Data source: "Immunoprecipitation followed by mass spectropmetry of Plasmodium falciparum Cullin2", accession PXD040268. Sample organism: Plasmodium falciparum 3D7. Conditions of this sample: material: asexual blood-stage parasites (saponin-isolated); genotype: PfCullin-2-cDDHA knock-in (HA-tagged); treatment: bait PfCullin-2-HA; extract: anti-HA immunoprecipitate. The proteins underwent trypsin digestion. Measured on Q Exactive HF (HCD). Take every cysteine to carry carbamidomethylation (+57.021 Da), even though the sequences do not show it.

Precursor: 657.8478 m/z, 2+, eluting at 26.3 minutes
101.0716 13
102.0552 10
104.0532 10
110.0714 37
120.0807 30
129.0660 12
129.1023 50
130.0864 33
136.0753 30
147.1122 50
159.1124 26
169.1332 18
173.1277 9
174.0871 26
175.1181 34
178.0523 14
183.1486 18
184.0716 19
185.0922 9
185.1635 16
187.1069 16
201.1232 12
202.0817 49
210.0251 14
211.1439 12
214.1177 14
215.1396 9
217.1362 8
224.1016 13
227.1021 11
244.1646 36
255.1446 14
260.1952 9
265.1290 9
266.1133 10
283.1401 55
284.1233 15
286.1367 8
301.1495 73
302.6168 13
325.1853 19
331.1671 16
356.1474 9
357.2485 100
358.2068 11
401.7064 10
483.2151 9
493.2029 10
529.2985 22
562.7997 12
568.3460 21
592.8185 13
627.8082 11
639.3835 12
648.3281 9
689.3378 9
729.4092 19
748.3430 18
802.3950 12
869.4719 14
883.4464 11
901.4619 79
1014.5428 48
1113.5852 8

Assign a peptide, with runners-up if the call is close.
NSVIGDTVGDPLK
Reliability: 99%

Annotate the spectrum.
129.1023 y1-18; 130.0864 y1-17; 147.1122 y1; 159.1124 int SV-28; 173.1277 int TV-28; 174.0871 a2; 183.1486 int PL-28; 184.0716 b2-18; 187.1069 int SV; 201.1232 int TV; 202.0817 b2; 211.1439 int PL; 260.1952 y2; 283.1401 b3-18; 284.1233 b3-17; 286.1367 int IGD; 301.1495 b3; 357.2485 y3; 529.2985 y5; 729.4092 y7; 883.4464 y9-18; 901.4619 y9; 1014.5428 y10

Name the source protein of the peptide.
H(+)-exporting diphosphatase (PF3D7_1456800, Q8IKR1), residues 666 to 678.

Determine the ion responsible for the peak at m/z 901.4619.
Ion y9 is the peak at m/z 901.4619: the last 9 residues (GDTVGDPLK), charge 1+.

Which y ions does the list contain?
y1, y2, y3, y5, y7, y9 and y10.

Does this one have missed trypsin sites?
Count: 0.